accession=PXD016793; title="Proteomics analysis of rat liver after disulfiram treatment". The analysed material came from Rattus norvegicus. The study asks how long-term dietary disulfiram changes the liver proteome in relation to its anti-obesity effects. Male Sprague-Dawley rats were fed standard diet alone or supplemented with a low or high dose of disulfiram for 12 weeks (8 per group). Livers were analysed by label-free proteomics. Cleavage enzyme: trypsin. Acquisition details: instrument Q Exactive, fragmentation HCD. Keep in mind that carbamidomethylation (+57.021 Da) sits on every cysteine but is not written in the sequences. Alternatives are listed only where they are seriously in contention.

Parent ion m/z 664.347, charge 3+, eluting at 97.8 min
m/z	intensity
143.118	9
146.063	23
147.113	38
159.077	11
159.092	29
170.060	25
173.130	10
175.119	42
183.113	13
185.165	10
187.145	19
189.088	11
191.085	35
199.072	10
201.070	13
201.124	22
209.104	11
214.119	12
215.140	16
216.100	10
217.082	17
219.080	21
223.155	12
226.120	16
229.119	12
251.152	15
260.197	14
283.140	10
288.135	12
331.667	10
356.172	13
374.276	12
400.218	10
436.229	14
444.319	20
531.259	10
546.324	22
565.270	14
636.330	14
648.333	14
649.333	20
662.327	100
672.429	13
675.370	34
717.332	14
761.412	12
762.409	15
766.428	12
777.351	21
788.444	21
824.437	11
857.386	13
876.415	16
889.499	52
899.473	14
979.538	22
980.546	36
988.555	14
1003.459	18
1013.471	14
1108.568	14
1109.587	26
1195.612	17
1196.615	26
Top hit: WPQGTFASQVTLEGDKVK (prob. 0.90)
Calculated mass: 1990.0160 Da | Intensity explained: 25% | Cleavages seen: 8 of 17 | Protein match: Electron transfer flavoprotein subunit beta (Etfb, Q68FU3) | Observed mass: 1990.019 Da
Annotated peaks: y1 at 147.113, Imm-W at 159.092, int(PQG) at 283.140, y3 at 374.276, int(GDKV) at 400.218, int(PQGTF) at 531.259, y5 at 546.324, y6 at 675.370, b6 at 717.332, y7 at 788.444, b8-H2O at 857.386, y8 at 889.499, y9 at 988.555, b9 at 1003.459